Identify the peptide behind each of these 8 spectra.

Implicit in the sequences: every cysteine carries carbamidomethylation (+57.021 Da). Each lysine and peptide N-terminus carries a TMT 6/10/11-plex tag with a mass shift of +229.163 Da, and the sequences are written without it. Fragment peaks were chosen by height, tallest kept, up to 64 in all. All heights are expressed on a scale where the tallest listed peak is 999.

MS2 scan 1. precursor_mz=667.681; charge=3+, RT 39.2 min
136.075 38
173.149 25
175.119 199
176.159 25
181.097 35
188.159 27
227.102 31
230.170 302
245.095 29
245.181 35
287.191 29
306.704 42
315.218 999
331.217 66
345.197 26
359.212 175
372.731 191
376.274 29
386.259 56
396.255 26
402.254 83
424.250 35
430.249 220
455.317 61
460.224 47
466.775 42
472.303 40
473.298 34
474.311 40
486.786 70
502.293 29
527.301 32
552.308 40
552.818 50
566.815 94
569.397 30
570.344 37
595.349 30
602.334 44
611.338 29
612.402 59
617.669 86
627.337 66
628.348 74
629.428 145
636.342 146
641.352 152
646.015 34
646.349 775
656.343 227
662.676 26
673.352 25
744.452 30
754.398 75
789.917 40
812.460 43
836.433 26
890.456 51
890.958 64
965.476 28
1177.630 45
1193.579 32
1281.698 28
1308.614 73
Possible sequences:
1. EAPEPM[+15.9949]ELDDPKR (99%)
Bonds covered: 8 of 12; Protein match: Signal transducer and activator of transcription 1 (Stat1, P42225); Residues: 686-698; Organism: Mus musculus
Interpreted peaks:
136.075 38 ?
173.149 25 ?
175.119 199 y1
176.159 25 ?
181.097 35 ?
188.159 27 ?
227.102 31 int PE
230.170 302 cleaved tag
245.095 29 int PM[+15.9949]
245.181 35 ?
287.191 29 ?
306.704 42 y3-17(2+)
315.218 999 y3(2+)
331.217 66 a1
345.197 26 ?
359.212 175 b1
372.731 191 y4(2+)
376.274 29 ?
386.259 56 ?
396.255 26 ?
402.254 83 a2
424.250 35 ?
430.249 220 b2
455.317 61 int PK
460.224 47 ?
466.775 42 ?
472.303 40 ?
473.298 34 ?
474.311 40 ?
486.786 70 y6(2+)
502.293 29 ?
527.301 32 b3
552.308 40 ?
552.818 50 ?
566.815 94 ?
569.397 30 ?
570.344 37 int DPK
595.349 30 ?
602.334 44 ?
611.338 29 ?
612.402 59 y3-17
617.669 86 ?
627.337 66 ?
628.348 74 a4
629.428 145 y3
636.342 146 ?
641.352 152 y9-64(2+)
646.015 34 ?
646.349 775 precursor-64(3+)
656.343 227 b4
662.676 26 ?
673.352 25 y9(2+)
744.452 30 y4
754.398 75 ?
789.917 40 ?
812.460 43 ?
836.433 26 b6-64
890.456 51 ?
890.958 64 ?
965.476 28 b7-64
1177.630 45 ?
1193.579 32 b9-64
1281.698 28 y9-64
1308.614 73 b10-64

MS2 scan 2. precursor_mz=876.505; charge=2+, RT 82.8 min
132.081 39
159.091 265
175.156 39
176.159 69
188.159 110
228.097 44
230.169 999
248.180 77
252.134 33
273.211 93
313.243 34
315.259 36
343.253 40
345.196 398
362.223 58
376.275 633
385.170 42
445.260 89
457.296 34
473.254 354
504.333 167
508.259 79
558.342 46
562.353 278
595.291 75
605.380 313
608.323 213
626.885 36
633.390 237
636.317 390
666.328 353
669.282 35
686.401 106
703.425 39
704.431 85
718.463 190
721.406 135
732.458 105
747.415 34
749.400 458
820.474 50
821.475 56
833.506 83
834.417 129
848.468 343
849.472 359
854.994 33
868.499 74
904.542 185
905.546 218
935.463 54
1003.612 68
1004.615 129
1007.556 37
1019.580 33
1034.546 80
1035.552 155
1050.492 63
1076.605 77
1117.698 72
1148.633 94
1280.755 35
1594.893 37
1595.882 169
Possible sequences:
1. DQYLVWLTQK (99%)
Bonds covered: 9 of 9; Protein match: Phosphatidylinositol 3-kinase regulatory subunit beta (Pik3r2, O08908); Residues: 569-578; Organism: Mus musculus
Interpreted peaks:
132.081 39 ?
159.091 265 W immonium
175.156 39 ?
176.159 69 ?
188.159 110 ?
228.097 44 ?
230.169 999 cleaved tag
248.180 77 ?
252.134 33 ?
273.211 93 ?
313.243 34 ?
315.259 36 ?
343.253 40 ?
345.196 398 b1
362.223 58 ?
376.275 633 y1
385.170 42 ?
445.260 89 a2
457.296 34 ?
473.254 354 b2
504.333 167 y2
508.259 79 ?
558.342 46 ?
562.353 278 ?
595.291 75 ?
605.380 313 y3
608.323 213 a3
626.885 36 ?
633.390 237 ?
636.317 390 b3
666.328 353 ?
669.282 35 ?
686.401 106 ?
703.425 39 ?
704.431 85 ?
718.463 190 y4
721.406 135 a4
732.458 105 ?
747.415 34 ?
749.400 458 b4
820.474 50 a5
821.475 56 ?
833.506 83 ?
834.417 129 ?
848.468 343 b5
849.472 359 b5 iso1
854.994 33 ?
868.499 74 ?
904.542 185 y5
905.546 218 ?
935.463 54 ?
1003.612 68 y6
1004.615 129 ?
1007.556 37 ?
1019.580 33 ?
1034.546 80 b6
1035.552 155 ?
1050.492 63 ?
1076.605 77 ?
1117.698 72 ?
1148.633 94 ?
1280.755 35 ?
1594.893 37 ?
1595.882 169 ?

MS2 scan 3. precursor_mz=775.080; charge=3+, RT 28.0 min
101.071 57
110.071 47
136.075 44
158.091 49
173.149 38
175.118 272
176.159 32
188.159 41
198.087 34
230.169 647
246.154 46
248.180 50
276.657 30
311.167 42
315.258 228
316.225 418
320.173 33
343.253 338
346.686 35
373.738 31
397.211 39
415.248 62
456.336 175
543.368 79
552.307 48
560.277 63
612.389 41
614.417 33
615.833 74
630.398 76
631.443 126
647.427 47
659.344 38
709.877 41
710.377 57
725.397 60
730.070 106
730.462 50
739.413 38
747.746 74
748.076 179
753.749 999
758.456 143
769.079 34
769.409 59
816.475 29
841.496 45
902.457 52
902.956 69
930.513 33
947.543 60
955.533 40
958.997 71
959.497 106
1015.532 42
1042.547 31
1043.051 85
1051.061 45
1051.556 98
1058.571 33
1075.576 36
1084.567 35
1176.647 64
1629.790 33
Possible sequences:
1. ILSSQM[+15.9949]NQTQNSDKVR (99%)
Bonds covered: 11 of 15; Protein match: Guanylate-binding protein 7 (Gbp7, Q91Z40); Residues: 621-636; Organism: Mus musculus
Interpreted peaks:
101.071 57 Q immonium
110.071 47 ?
136.075 44 ?
158.091 49 y1-17
173.149 38 ?
175.118 272 y1
176.159 32 ?
188.159 41 ?
198.087 34 ?
230.169 647 cleaved tag
246.154 46 ?
248.180 50 ?
276.657 30 ?
311.167 42 ?
315.258 228 a1
316.225 418 y3(2+)
320.173 33 ?
343.253 338 b1
346.686 35 ?
373.738 31 y4(2+)
397.211 39 ?
415.248 62 ?
456.336 175 b2
543.368 79 b3
552.307 48 ?
560.277 63 ?
612.389 41 b4-18
614.417 33 y3-17
615.833 74 ?
630.398 76 b4
631.443 126 y3
647.427 47 ?
659.344 38 ?
709.877 41 y10(2+)
710.377 57 y10(2+) iso1
725.397 60 ?
730.070 106 ?
730.462 50 a5
739.413 38 ?
747.746 74 ?
748.076 179 ?
753.749 999 precursor-64(3+)
758.456 143 b5
769.079 34 precursor-18(3+)
769.409 59 precursor-17(3+)
816.475 29 y5-17
841.496 45 b6-64
902.457 52 ?
902.956 69 ?
930.513 33 y6-17
947.543 60 y6
955.533 40 b7-64
958.997 71 ?
959.497 106 ?
1015.532 42 ?
1042.547 31 ?
1043.051 85 ?
1051.061 45 ?
1051.556 98 ?
1058.571 33 y7-17
1075.576 36 ?
1084.567 35 ?
1176.647 64 y8
1629.790 33 ?

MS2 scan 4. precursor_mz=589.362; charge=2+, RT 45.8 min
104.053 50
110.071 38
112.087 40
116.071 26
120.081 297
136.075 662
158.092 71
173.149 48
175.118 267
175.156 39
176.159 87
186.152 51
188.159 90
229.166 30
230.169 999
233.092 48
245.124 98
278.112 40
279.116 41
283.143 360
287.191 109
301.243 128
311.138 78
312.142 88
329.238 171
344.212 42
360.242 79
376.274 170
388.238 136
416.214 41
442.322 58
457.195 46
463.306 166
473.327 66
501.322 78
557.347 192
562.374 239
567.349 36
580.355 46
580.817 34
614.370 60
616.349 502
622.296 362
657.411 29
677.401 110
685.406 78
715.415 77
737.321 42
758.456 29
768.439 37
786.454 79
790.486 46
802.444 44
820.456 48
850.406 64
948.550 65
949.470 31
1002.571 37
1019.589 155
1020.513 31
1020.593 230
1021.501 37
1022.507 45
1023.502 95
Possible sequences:
1. GTIDVSK (99%)
Bonds covered: 6 of 6; Protein match: DNA polymerase delta subunit 2 (Pold2, O35654); Residues: 146-152; Organism: Mus musculus
Interpreted peaks:
104.053 50 ?
110.071 38 ?
112.087 40 ?
116.071 26 ?
120.081 297 ?
136.075 662 ?
158.092 71 ?
173.149 48 ?
175.118 267 ?
175.156 39 ?
176.159 87 ?
186.152 51 ?
188.159 90 ?
229.166 30 ?
230.169 999 cleaved tag
233.092 48 ?
245.124 98 ?
278.112 40 ?
279.116 41 ?
283.143 360 ?
287.191 109 b1
301.243 128 ?
311.138 78 ?
312.142 88 ?
329.238 171 ?
344.212 42 ?
360.242 79 a2
376.274 170 y1
388.238 136 b2
416.214 41 ?
442.322 58 ?
457.195 46 ?
463.306 166 y2
473.327 66 a3
501.322 78 b3
557.347 192 ?
562.374 239 y3
567.349 36 ?
580.355 46 precursor-18(2+)
580.817 34 ?
614.370 60 ?
616.349 502 b4
622.296 362 ?
657.411 29 ?
677.401 110 y4
685.406 78 ?
715.415 77 b5
737.321 42 ?
758.456 29 ?
768.439 37 ?
786.454 79 ?
790.486 46 y5
802.444 44 b6
820.456 48 ?
850.406 64 ?
948.550 65 ?
949.470 31 ?
1002.571 37 ?
1019.589 155 ?
1020.513 31 ?
1020.593 230 ?
1021.501 37 ?
1022.507 45 ?
1023.502 95 ?

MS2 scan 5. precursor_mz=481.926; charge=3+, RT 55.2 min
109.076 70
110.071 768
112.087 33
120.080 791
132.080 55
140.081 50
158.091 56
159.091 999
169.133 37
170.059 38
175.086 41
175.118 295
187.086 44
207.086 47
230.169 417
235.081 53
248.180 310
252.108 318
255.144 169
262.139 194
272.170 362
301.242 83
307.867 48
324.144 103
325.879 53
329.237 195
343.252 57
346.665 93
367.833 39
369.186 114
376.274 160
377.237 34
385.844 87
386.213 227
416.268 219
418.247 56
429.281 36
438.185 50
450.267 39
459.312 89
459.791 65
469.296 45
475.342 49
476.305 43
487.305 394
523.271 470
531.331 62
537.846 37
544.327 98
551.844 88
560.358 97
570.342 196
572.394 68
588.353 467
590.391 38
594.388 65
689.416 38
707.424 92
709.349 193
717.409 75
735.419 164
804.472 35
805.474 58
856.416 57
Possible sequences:
1. VSATFWHNPR (99%)
Bonds covered: 9 of 9
Interpreted peaks:
109.076 70 ?
110.071 768 H immonium
112.087 33 R-17 immonium
120.080 791 F immonium
132.080 55 ?
140.081 50 ?
158.091 56 y1-17
159.091 999 W immonium
169.133 37 ?
170.059 38 ?
175.086 41 ?
175.118 295 y1
187.086 44 ?
207.086 47 ?
230.169 417 cleaved tag
235.081 53 ?
248.180 310 ?
252.108 318 int HN
255.144 169 y2-17
262.139 194 y4(2+)
272.170 362 y2
301.242 83 a1
307.867 48 ?
324.144 103 int WH
325.879 53 ?
329.237 195 b1
343.252 57 ?
346.665 93 y5-17(2+)
367.833 39 ?
369.186 114 y3-17
376.274 160 ?
377.237 34 ?
385.844 87 ?
386.213 227 y3
416.268 219 b2
418.247 56 ?
429.281 36 ?
438.185 50 int WHN
450.267 39 ?
459.312 89 a3
459.791 65 ?
469.296 45 b3-18
475.342 49 ?
476.305 43 ?
487.305 394 b3
523.271 470 y4
531.331 62 ?
537.846 37 ?
544.327 98 ?
551.844 88 ?
560.358 97 a4
570.342 196 b4-18
572.394 68 ?
588.353 467 b4
590.391 38 ?
594.388 65 ?
689.416 38 ?
707.424 92 a5
709.349 193 y5
717.409 75 b5-18
735.419 164 b5
804.472 35 ?
805.474 58 ?
856.416 57 y6

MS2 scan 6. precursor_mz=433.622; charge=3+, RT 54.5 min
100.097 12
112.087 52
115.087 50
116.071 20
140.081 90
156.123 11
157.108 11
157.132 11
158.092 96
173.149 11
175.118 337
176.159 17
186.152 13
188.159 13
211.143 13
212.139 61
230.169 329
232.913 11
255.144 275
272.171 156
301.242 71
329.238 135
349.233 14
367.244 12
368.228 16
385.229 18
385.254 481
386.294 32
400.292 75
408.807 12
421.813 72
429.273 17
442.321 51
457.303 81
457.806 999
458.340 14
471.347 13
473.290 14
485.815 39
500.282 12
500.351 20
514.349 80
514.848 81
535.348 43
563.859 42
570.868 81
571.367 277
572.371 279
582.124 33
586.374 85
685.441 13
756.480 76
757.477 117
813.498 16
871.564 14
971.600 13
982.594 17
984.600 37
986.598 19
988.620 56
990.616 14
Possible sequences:
1. VLKDLPR (99%)
Bonds covered: 6 of 6
Interpreted peaks:
100.097 12 ?
112.087 52 R-17 immonium
115.087 50 ?
116.071 20 ?
140.081 90 ?
156.123 11 ?
157.108 11 y1-18
157.132 11 ?
158.092 96 y1-17
173.149 11 ?
175.118 337 y1
176.159 17 ?
186.152 13 ?
188.159 13 ?
211.143 13 int LP
212.139 61 ?
230.169 329 cleaved tag
232.913 11 ?
255.144 275 y2-17
272.171 156 y2
301.242 71 a1
329.238 135 b1
349.233 14 ?
367.244 12 y3-18
368.228 16 y3-17
385.229 18 ?
385.254 481 y3
386.294 32 ?
400.292 75 b3(2+)
408.807 12 ?
421.813 72 ?
429.273 17 y5(2+)
442.321 51 b2
457.303 81 ?
457.806 999 b4(2+)
458.340 14 ?
471.347 13 int LK
473.290 14 int KD
485.815 39 y6(2+)
500.282 12 y4
500.351 20 ?
514.349 80 b5(2+)
514.848 81 b5(2+) iso1
535.348 43 ?
563.859 42 ?
570.868 81 ?
571.367 277 ?
572.371 279 ?
582.124 33 ?
586.374 85 int LKD
685.441 13 ?
756.480 76 ?
757.477 117 ?
813.498 16 ?
871.564 14 ?
971.600 13 ?
982.594 17 ?
984.600 37 ?
986.598 19 ?
988.620 56 ?
990.616 14 ?

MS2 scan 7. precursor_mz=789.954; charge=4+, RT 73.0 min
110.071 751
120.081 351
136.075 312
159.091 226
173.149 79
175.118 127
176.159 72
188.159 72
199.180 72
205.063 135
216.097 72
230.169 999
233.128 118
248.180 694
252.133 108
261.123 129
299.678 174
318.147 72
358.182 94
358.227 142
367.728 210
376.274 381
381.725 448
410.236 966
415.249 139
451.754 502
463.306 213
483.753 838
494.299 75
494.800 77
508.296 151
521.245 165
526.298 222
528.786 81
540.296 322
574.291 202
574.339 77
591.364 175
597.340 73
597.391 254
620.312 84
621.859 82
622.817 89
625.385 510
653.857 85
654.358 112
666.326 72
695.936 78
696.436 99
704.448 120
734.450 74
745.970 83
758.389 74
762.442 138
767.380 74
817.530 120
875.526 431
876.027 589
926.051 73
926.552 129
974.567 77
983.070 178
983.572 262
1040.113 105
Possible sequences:
1. QGPLHGM[+15.9949]LINTPYVTKDLLQSK (99%)
Bonds covered: 16 of 21; Protein match: Acetyl-CoA carboxylase 1 (Acaca, Q5SWU9); Residues: 1564-1585; Organism: Mus musculus
Interpreted peaks:
110.071 751 H immonium
120.081 351 ?
136.075 312 Y immonium
159.091 226 ?
173.149 79 ?
175.118 127 ?
176.159 72 ?
188.159 72 ?
199.180 72 ?
205.063 135 int GM[+15.9949]
216.097 72 int NT
230.169 999 cleaved tag
233.128 118 int PY-28
248.180 694 ?
252.133 108 ?
261.123 129 int PY
299.678 174 ?
318.147 72 int GM[+15.9949]L
358.182 94 ?
358.227 142 b1
367.728 210 ?
376.274 381 y1
381.725 448 b5(2+)
410.236 966 b6(2+)
415.249 139 b2
451.754 502 ?
463.306 213 y2
483.753 838 b7(2+)
494.299 75 ?
494.800 77 ?
508.296 151 ?
521.245 165 ?
526.298 222 ?
528.786 81 ?
540.296 322 b8(2+)
574.291 202 ?
574.339 77 y3-17
591.364 175 y3
597.340 73 ?
597.391 254 a4
620.312 84 ?
621.859 82 ?
622.817 89 ?
625.385 510 b4
653.857 85 b10(2+)
654.358 112 b10(2+) iso1
666.326 72 ?
695.936 78 y8(2+)
696.436 99 y8(2+) iso1
704.448 120 y4
734.450 74 a5
745.970 83 ?
758.389 74 ?
762.442 138 b5
767.380 74 ?
817.530 120 y5
875.526 431 y11(2+)
876.027 589 y11(2+) iso1
926.051 73 y12(2+)
926.552 129 y12(2+) iso1
974.567 77 ?
983.070 178 y13(2+)
983.572 262 y13(2+) iso1
1040.113 105 ?

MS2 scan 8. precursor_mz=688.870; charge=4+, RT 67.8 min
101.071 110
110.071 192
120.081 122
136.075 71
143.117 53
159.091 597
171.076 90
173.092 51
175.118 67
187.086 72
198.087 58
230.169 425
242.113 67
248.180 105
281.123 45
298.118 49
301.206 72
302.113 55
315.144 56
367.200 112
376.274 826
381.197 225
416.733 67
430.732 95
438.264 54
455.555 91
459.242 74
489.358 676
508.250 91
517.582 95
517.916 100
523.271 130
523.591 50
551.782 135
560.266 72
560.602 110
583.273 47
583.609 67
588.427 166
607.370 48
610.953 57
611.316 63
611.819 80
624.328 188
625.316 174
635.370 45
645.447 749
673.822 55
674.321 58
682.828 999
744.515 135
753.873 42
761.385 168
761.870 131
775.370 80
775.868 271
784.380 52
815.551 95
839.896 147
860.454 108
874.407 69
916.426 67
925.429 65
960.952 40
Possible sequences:
1. AHADHVGQGFDWQSTAAVGVLK (99%)
Bonds covered: 18 of 21; Protein match: Lysine-specific demethylase 9 (Rsbn1, Q80T69); Residues: 581-602; Organism: Mus musculus
Interpreted peaks:
101.071 110 Q immonium
110.071 192 H immonium
120.081 122 F immonium
136.075 71 ?
143.117 53 ?
159.091 597 W immonium
171.076 90 ?
173.092 51 int TA
175.118 67 ?
187.086 72 ?
198.087 58 ?
230.169 425 cleaved tag
242.113 67 ?
248.180 105 ?
281.123 45 ?
298.118 49 ?
301.206 72 b1
302.113 55 int DW
315.144 56 int WQ
367.200 112 ?
376.274 826 y1
381.197 225 b5(2+)
416.733 67 ?
430.732 95 b6(2+)
438.264 54 b2
455.555 91 b11(3+)
459.242 74 b7(2+)
489.358 676 y2
508.250 91 ?
517.582 95 b12(3+)
517.916 100 b12(3+) iso1
523.271 130 b8(2+)
523.591 50 ?
551.782 135 b9(2+)
560.266 72 b13(3+)
560.602 110 b13(3+) iso1
583.273 47 ?
583.609 67 ?
588.427 166 y3
607.370 48 ?
610.953 57 ?
611.316 63 ?
611.819 80 ?
624.328 188 b4
625.316 174 b10(2+)
635.370 45 ?
645.447 749 y4
673.822 55 b11-18(2+)
674.321 58 b11-17(2+)
682.828 999 b11(2+)
744.515 135 y5
753.873 42 ?
761.385 168 b5
761.870 131 ?
775.370 80 ?
775.868 271 b12(2+)
784.380 52 ?
815.551 95 y6
839.896 147 b13(2+)
860.454 108 b6
874.407 69 b14-18(2+)
916.426 67 ?
925.429 65 b15-17(2+)
960.952 40 ?

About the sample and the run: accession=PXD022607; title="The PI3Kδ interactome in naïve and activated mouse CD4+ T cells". Sample organism: Mus musculus. Conditions of this sample: material: CD4+ T cell blasts; extract: streptavidin affinity purification; mixed: p110δ-AviTag vs control pull-down, unstimulated vs TCR-stimulated. Digestion enzyme: trypsin. Setup: Q Exactive Plus, HCD.